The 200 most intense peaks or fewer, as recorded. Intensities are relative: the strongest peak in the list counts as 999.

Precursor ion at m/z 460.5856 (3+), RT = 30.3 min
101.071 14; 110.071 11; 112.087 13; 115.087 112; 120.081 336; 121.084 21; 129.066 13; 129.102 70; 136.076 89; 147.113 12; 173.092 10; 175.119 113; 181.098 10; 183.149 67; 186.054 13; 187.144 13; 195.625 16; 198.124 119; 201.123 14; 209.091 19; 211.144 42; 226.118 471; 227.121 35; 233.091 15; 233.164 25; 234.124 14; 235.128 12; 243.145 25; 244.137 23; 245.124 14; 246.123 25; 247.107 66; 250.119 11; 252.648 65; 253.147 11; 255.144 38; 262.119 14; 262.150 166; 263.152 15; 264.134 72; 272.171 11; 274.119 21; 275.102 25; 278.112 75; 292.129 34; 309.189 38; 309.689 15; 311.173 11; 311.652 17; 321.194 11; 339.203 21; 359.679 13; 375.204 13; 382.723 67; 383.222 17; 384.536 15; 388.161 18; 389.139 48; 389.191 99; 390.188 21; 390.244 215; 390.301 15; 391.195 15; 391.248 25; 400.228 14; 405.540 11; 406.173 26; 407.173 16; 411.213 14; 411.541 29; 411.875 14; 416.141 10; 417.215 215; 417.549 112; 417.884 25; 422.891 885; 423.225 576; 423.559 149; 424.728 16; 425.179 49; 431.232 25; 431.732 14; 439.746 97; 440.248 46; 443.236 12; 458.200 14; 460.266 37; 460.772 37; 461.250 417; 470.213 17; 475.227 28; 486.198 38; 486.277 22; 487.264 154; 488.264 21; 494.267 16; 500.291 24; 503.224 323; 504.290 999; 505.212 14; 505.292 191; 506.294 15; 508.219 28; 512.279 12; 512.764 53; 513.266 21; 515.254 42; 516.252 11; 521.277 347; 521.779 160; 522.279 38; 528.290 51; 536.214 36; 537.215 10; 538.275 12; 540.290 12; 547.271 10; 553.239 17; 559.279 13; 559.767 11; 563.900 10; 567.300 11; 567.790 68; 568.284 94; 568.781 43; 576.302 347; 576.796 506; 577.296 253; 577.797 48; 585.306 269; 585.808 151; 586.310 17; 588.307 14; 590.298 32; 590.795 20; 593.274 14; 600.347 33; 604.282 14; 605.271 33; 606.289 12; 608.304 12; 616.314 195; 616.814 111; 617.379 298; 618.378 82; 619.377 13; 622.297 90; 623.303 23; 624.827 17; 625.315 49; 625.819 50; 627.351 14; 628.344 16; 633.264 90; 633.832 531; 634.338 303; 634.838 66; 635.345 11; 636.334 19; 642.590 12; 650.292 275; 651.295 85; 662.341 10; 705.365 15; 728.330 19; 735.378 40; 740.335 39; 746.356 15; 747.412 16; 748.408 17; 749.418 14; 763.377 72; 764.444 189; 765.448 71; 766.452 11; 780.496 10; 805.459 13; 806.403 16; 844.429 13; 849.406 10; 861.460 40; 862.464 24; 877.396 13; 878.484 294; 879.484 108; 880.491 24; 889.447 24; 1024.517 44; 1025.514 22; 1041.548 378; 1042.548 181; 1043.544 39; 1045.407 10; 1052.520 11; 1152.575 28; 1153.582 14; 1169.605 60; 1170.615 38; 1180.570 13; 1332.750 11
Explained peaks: 175.12 [y(1)], 262.15 [y(2)], 390.24 [y(3)], 195.63 [y(3) 2+], 504.29 [y(4)], 252.65 [y(4) 2+], 617.38 [y(5)], 309.19 [y(5) 2+], 764.44 [y(6)], 382.72 [y(6) 2+], 878.48 [y(7)], 439.75 [y(7) 2+], 1041.55 [y(8)], 521.28 [y(8) 2+], 1169.61 [y(9)], 585.31 [y(9) 2+], 633.83 [y(10) 2+], 422.89 [y(10) 3+], 211.14 [b(2)], 339.20 [b(3)], 616.31 [b(5)], 763.38 [b(6)], 245.12 [y(2)-NH3], 486.28 [y(4)-H2O], 487.26 [y(4)-NH3], 600.35 [y(5)-NH3], 747.41 [y(6)-NH3], 861.46 [y(7)-NH3], 431.23 [y(7)-NH3 2+], 1024.52 [y(8)-NH3], 512.76 [y(8)-NH3 2+], 1152.58 [y(9)-NH3], 576.30 [y(9)-H2O 2+], 576.80 [y(9)-NH3 2+], 624.83 [y(10)-H2O 2+], 625.32 [y(10)-NH3 2+], 321.19 [b(3)-H2O], 746.36 [b(6)-NH3], 183.15 [a(2)], 735.38 [a(6)], 198.12 [int PQ-CO], 226.12 [int PQ], 234.12 [int NF-CO], 243.15 [int NK], 250.12 [int YN-CO], 262.12 [int NF], 264.13 [int QY-CO], 278.11 [int YN], 292.13 [int QY], 375.20 [int NFI], 406.17 [int QYN], 425.18 [int YNF], 503.22 [int PQYN], 553.24 [int QYNF], 650.29 [int PQYNF], 101.07 [immonium Q], 112.09 [immonium R-NH3], 120.08 [immonium F], 136.08 [immonium Y], 121.08 [immonium F 13C], 227.12 [int PQ 13C], 253.15 [y(4) 2+ 13C], 263.15 [y(2) 13C], 309.69 [y(5) 2+ 13C], 383.22 [y(6) 2+ 13C], 391.25 [y(3) 13C], 423.23 [y(10) 3+ 13C], 423.56 [y(10) 3+ 13C2], 431.73 [y(7)-NH3 2+ 13C], 440.25 [y(7) 2+ 13C], 488.26 [y(4)-NH3 13C], 505.29 [y(4) 13C], 506.29 [y(4) 13C2], 513.27 [y(8)-NH3 2+ 13C], 521.78 [y(8) 2+ 13C], 522.28 [y(8) 2+ 13C2], 577.30 [y(9)-NH3 2+ 13C], 577.80 [y(9)-NH3 2+ 13C2], 585.81 [y(9) 2+ 13C], 586.31 [y(9) 2+ 13C2], 618.38 [y(5) 13C], 619.38 [y(5) 13C2], 625.82 [y(10)-NH3 2+ 13C], 634.34 [y(10) 2+ 13C], 634.84 [y(10) 2+ 13C2], 635.35 [y(10) 2+ 13C3], 651.30 [int PQYNF 13C], 765.45 [y(6) 13C], 766.45 [y(6) 13C2], 862.46 [y(7)-NH3 13C], 879.48 [y(7) 13C], 880.49 [y(7) 13C2], 1025.51 [y(8)-NH3 13C], 1042.55 [y(8) 13C], 1043.54 [y(8) 13C2], 1153.58 [y(9)-NH3 13C], 1170.62 [y(9) 13C]
Assignment: IPQYNFINKSR
Probability correct: 99%
Modified residues: none | Calculated mass: 1378.7357 Da | Stretches of unproven order: none

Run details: Sample details: run type: standard. Acquired with HCD fragmentation. No biological sample was used; the peptides were synthesised.